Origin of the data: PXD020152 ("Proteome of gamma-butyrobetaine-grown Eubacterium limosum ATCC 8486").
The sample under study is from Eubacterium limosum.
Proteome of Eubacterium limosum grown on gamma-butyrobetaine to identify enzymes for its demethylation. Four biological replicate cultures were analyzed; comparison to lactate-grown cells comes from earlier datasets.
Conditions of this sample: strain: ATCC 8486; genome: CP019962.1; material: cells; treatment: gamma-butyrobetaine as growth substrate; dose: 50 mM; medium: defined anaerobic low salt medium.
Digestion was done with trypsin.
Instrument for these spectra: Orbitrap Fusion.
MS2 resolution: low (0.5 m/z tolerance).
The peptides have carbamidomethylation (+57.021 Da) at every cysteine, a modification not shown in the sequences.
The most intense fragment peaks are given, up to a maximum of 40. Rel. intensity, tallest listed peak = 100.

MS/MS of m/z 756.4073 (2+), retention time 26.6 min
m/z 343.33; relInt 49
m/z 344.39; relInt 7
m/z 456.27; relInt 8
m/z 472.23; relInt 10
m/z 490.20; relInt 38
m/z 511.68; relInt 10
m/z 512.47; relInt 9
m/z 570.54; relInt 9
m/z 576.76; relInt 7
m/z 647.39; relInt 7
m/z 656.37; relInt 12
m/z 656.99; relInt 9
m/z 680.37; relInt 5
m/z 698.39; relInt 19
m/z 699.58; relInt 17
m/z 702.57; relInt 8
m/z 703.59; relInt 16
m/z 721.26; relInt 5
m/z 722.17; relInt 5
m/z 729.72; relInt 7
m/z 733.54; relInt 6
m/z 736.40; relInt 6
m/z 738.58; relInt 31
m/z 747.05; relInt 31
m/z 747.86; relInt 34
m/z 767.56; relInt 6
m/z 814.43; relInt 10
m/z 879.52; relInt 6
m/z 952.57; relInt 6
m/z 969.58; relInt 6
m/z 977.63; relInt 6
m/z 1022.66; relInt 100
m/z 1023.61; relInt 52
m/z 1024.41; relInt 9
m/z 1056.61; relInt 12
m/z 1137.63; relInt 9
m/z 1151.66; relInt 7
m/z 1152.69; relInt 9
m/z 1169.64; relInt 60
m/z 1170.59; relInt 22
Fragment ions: 1022.66 y_9, 1169.64 b_11, 1023.61 y_9 isotope, 343.33 y_3, 490.20 b_5, 747.86 p-H2O++, 1170.59 b_11 isotope, 698.39 y_6, 1056.61 b_10, 656.37 y_12++, 814.43 b_8, 511.68 y_9++, 472.23 b_5-H2O, 570.54 y_5, 1137.63 y_10, 1152.69 b_11-NH3, 456.27 y_4, 1151.66 b_11-H2O, 647.39 y_12-H2O++, 680.37 y_6-H2O
Peptide candidates:
#1 LSSSDPNLQNIPVK (secure, 99%)
Mods: none | Error: +0.6 ppm | Share of listed intensity explained: 70% | Cleavages seen: 7 of 13 | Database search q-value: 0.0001 | Protein's organism: Eubacterium limosum | Neutral mass: 1510.800 Da | Order taken from the database: L1-S2, P6-L8, P12-K14